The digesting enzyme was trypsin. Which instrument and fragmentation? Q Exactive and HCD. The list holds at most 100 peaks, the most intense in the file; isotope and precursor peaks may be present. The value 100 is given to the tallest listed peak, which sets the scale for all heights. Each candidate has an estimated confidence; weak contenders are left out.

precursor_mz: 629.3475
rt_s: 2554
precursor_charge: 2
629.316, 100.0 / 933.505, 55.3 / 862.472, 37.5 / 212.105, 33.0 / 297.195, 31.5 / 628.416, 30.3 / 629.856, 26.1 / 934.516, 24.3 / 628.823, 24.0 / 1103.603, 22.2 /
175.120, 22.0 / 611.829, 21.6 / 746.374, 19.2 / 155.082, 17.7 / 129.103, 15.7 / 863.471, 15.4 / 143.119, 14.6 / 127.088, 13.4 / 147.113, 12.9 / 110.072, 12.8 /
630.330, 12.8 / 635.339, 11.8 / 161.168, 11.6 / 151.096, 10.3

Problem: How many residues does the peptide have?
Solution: A total of 13 residues.

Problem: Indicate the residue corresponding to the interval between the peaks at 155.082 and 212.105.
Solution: gap=57.023; residue=glycine (G); residue mass=57.021

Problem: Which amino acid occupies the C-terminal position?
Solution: K = lysine.

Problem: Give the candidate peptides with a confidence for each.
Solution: GPGLAVQSGDKTK (0.99)

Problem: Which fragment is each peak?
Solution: y1 +K 147.113; y6 635.339; y8 +VQ 862.472; y9 +A 933.505; y11 +GL 1103.603; b2 +GP 155.082; b3 +G 212.105; y1-18 129.103; y7-17 746.374; a2 127.088; y8 13C 863.471; y9 13C 934.516